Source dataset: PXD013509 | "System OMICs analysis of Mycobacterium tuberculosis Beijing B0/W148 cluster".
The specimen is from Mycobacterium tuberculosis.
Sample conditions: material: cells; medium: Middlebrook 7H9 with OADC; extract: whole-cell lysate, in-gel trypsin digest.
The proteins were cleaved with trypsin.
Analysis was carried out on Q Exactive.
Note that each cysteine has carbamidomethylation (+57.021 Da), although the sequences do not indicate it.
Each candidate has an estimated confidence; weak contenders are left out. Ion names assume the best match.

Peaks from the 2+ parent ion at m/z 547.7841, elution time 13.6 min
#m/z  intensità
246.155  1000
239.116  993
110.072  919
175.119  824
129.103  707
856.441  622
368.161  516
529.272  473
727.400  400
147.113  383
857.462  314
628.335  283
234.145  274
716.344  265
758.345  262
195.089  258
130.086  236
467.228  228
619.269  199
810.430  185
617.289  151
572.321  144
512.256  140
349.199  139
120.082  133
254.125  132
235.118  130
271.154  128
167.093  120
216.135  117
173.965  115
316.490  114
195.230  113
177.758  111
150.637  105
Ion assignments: 175.119 y1 | 246.155 y2 | 529.272 y5 | 628.335 y6 | 727.400 y7 | 856.441 y8 | 239.116 b2 | 368.161 b3 | 467.228 b4 | 512.256 y5-NH3 | 110.072 imm H
Best match: THEVVPADAR (very high, 99%)
Molecular formula: C46H75N15O16
Monoisotopic mass: 1093.5516 Da
Precursor error: +1.8 ppm
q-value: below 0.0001
Protein match: Probable cation-transporting ATPase I (ctpH, A0A045HTY2)
Organism: Mycobacterium tuberculosis
Precursor neutral mass: 1093.554 Da